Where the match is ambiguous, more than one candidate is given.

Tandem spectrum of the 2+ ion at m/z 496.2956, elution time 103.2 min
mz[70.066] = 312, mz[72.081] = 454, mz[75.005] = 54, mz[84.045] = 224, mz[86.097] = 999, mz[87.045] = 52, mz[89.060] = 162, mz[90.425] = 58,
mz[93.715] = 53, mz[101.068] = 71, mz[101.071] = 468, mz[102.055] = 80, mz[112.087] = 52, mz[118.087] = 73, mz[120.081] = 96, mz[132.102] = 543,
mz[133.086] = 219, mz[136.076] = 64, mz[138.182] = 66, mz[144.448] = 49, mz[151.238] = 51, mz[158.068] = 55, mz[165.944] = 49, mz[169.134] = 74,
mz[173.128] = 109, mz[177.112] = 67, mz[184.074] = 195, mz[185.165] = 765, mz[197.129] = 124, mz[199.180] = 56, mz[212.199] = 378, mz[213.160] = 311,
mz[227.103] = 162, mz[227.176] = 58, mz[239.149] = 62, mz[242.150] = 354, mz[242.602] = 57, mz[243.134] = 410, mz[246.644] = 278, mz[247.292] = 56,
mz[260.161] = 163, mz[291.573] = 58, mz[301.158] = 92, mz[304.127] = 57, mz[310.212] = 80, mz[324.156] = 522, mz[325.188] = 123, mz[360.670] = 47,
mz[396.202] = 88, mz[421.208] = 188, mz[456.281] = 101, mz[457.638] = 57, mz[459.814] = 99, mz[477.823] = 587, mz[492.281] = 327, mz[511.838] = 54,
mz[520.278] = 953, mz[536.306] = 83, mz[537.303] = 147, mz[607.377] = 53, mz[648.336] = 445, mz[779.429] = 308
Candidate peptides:
#1 VLPPEPVQL, 0.99
Modified residues: none; Formula: C47H78N10O13; Monoisotopic mass: 990.5750 Da; Matched intensity: 63%; Bond coverage: 5 of 8; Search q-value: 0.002; Order not shown by the fragments: V1-L2, P4-E5, P6-V7
Identified fragments: 132.102 (y1) | 260.161 (y2) | 456.281 (y4) | 779.429 (y7) | 213.160 (b2) | 310.212 (b3) | 536.306 (b5) | 242.150 (y2-H2O) | 243.134 (y2-NH3) | 185.165 (a2) | 324.156 (internal-PPE) | 325.188 (internal-PVQ) | 421.208 (internal-PPEP) | 520.278 (internal-PPEPV) | 648.336 (internal-PPEPVQ) | 70.066 (immonium P) | 72.081 (immonium V) | 84.045 (immonium E-H2O) | 86.097 (immonium L/I) | 101.071 (immonium Q) | 102.055 (immonium E)

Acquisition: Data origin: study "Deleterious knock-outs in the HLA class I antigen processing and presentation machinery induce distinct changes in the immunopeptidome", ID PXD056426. The sample was obtained from Homo sapiens. Conditions of this sample: strain: HAP1; material: cultured cells; extract: HLA class I immunopeptides (W6/32 immunoprecipitation). Note that the peptides were measured with no protease digestion. The measurements used Q Exactive HF as the mass spectrometer and HCD for fragmentation.